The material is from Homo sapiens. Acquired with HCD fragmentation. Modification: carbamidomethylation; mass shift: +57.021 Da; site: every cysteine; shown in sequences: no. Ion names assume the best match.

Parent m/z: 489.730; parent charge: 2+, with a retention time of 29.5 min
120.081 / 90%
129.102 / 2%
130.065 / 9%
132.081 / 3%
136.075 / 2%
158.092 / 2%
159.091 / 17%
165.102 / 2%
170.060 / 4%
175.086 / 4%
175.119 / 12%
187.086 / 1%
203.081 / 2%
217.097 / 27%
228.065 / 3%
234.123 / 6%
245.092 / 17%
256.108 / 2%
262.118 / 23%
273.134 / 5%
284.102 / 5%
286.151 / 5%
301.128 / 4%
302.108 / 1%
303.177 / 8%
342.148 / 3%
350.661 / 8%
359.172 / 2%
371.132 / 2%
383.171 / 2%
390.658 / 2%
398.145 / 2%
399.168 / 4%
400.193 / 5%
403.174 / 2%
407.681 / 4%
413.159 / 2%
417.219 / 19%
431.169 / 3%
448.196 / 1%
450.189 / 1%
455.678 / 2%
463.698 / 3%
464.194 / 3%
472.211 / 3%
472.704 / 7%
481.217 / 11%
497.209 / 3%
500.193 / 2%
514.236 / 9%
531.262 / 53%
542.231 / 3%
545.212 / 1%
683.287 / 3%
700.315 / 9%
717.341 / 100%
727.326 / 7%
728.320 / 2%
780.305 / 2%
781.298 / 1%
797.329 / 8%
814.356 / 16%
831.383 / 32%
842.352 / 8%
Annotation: {"y1 +R": 175.119, "y2 +Q": 303.177, "y3 +N": 417.219, "y4 +N": 531.262, "y5 +W": 717.341, "y5^2": 359.172, "y6 +N": 831.383, "b2 +FN": 262.118, "b3 +W": 448.196, "y1-NH3": 158.092, "y2-NH3": 286.151, "y3-NH3": 400.193, "y4-NH3": 514.236, "y5-NH3": 700.315, "y5-NH3^2": 350.661, "y6-NH3": 814.356, "y6-NH3^2": 407.681, "b2-NH3": 245.092, "b3-NH3": 431.169, "b4-NH3": 545.212, "a2": 234.123, "prec-NH3^2": 481.217, "internal-NW-CO": 273.134, "internal-NW": 301.128, "imm F": 120.081, "imm W": 159.091}
Likeliest peptide: FNWNNQR
Confidence in the match: confident, 99%
Chemical formula: C43H59N15O12; Calculated mass: 977.4468 Da; Explained intensity: 77%; Bonds covered: 6 of 6; Protein: C-type lectin domain family 18 member C (CLEC18C, Q8NCF0); Taxon: Homo sapiens; Order not shown by the fragments: none